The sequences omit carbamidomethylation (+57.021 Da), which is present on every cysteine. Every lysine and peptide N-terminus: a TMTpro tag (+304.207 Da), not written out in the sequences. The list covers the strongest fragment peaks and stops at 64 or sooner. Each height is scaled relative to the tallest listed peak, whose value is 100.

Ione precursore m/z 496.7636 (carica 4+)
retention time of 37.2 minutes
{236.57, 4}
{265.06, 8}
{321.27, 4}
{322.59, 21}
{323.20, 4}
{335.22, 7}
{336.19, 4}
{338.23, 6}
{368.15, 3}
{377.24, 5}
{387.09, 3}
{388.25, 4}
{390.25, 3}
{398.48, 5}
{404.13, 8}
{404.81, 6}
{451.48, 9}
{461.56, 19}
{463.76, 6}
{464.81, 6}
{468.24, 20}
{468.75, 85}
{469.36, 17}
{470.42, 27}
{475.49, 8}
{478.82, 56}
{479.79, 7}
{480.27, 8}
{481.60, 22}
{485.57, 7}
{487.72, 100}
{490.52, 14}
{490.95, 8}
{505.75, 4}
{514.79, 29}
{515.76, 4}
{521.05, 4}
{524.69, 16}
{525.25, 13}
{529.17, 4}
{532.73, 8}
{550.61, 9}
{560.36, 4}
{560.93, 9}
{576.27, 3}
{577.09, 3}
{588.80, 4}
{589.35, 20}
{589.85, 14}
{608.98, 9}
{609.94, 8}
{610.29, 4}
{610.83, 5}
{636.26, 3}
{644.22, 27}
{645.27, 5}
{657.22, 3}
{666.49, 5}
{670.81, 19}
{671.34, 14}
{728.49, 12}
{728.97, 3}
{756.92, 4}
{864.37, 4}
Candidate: AAGKPSGYDGHCR
Estimated confidence: 99%
Modified residues: only the fixed ones
Elemental formula: C72[13C]14H136N22[15N]4O25S
Calculated mass: 1983.0242 Da
Precursor error: +0.6 ppm
Share of listed intensity explained: 31%
Bonds covered: 7 of 12
Source protein: Glutamate--tRNA ligase (gltX, A0A291QH24)
Location: 126-138
Organism: Streptomyces formicae
Neutral mass: 1983.025 Da
Fragment ions:
322.59  y5^2
335.22  y2
404.13  y6^2
468.75  b4^2
524.69  y9^2
529.17  y4
560.93  b6^2
589.35  b7^2
644.22  y5
645.27  y5 iso1
670.81  b8^2
728.49  b9^2
756.92  b10^2
864.37  y7

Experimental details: Sample organism: Streptomyces formicae. For digestion, trypsin was used. The mass spectrometer used was Orbitrap Eclipse, with CID as the fragmentation method. Fragment tolerance: 0.5 m/z.